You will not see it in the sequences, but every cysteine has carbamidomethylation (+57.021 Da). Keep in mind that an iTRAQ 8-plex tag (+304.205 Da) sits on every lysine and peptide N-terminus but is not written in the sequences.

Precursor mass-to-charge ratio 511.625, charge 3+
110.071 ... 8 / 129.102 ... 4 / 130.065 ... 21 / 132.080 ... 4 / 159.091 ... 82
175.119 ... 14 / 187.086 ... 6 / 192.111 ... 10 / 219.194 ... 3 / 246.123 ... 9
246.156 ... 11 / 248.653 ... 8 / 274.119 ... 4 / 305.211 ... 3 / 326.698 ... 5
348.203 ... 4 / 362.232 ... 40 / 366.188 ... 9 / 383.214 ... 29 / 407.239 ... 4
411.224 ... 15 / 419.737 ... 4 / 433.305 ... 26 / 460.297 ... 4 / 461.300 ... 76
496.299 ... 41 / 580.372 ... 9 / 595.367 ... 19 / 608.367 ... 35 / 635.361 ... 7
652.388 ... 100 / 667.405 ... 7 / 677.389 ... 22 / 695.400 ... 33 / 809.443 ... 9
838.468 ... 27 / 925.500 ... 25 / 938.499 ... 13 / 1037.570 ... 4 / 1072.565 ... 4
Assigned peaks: 175.119 is y_1 +R, 246.156 is y_2 +A, 383.214 is y_3 +H, 192.111 is y_3^2, 496.299 is y_4 +I, 248.653 is y_4^2, 595.367 is y_5 +V, 652.388 is y_6 +G, 326.698 is y_6^2, 838.468 is y_7 +W, 419.737 is y_7^2, 925.500 is y_8 +S, 1072.565 is y_9 +F, 362.232 is b_1 +G, 461.300 is b_2 +V, 608.367 is b_3 +F, 695.400 is b_4 +S, 938.499 is b_6 +WG, 1037.570 is b_7 +V, 366.188 is y_3-17, 635.361 is y_6-17, 411.224 is y_7-17^2, 677.389 is b_4-18, 433.305 is a_2, 580.372 is a_3, 667.405 is a_4, 246.123 is internal-SW-28, 274.119 is internal-SW, 407.239 is internal-GVIH, 110.071 is Imm-H, 159.091 is Imm-W, 305.211 is intact tag
ID: GVFSWGVIHAR [99%]
Mods: only the fixed ones | Share of listed intensity explained: 93% | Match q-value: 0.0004 | Source protein: Methyltransferase domain-containing protein (PTTT1_LOCUS41495, A0A8J9SFU0) | Position in protein: 302-312 | Organism: Phaeodactylum tricornutum | Measured neutral mass: 1531.853 Da

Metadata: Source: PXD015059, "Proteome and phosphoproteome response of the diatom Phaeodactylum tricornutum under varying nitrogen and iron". The sample analysed here came from Phaeodactylum tricornutum. Sample details: material: cells. Digestion was done with trypsin. Instrument = LTQ Orbitrap Velos.